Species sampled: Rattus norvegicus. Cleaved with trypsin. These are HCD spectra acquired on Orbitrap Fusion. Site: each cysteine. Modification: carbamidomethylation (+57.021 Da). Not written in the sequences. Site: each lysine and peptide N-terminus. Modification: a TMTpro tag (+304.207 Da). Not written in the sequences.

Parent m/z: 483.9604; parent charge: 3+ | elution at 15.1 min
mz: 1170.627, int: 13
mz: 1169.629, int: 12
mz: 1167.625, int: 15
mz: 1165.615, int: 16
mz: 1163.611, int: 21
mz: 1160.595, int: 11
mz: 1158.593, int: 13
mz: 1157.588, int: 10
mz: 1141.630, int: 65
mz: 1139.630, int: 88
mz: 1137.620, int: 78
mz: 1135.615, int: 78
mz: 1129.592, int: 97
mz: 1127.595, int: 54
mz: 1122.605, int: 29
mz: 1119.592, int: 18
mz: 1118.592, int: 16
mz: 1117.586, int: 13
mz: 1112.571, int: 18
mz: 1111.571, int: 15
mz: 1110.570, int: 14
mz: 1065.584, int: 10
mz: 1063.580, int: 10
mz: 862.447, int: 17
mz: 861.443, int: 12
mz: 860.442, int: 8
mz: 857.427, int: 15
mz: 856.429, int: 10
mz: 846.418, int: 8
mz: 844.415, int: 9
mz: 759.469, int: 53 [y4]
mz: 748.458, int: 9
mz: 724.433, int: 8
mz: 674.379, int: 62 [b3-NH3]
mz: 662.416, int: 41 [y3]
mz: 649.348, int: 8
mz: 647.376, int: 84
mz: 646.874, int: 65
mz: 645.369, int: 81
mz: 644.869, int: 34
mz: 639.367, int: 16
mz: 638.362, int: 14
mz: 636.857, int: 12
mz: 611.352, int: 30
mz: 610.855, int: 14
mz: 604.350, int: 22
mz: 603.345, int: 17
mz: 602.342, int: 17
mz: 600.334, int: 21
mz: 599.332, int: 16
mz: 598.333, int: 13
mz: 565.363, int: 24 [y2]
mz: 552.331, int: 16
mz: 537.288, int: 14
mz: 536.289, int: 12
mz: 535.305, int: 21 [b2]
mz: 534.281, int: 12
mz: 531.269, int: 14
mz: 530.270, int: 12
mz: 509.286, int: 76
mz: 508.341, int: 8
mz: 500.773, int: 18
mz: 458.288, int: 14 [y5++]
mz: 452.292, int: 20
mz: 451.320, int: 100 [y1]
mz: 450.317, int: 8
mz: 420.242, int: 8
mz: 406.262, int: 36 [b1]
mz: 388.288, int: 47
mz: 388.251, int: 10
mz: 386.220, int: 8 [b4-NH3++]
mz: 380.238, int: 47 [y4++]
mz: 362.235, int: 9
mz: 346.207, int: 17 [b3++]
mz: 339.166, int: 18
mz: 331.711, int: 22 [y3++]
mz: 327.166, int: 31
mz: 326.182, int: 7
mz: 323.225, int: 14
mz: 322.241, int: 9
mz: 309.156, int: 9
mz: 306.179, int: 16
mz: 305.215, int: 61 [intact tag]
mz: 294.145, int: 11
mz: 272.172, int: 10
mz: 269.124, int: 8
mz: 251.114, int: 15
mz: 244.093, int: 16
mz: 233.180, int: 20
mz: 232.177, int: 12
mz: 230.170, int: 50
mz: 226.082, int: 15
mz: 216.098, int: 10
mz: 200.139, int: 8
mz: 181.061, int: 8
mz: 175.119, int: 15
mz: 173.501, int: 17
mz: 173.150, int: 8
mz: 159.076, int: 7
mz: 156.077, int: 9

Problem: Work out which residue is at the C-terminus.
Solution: K, lysine.

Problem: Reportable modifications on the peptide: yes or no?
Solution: The answer is no.

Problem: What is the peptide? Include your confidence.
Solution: TERPPNK
Match confidence: 99%

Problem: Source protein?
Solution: Tyrosine-protein kinase BAZ1B (Baz1b, A6J0E2), residues 243 to 249.

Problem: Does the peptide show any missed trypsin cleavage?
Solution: It has none.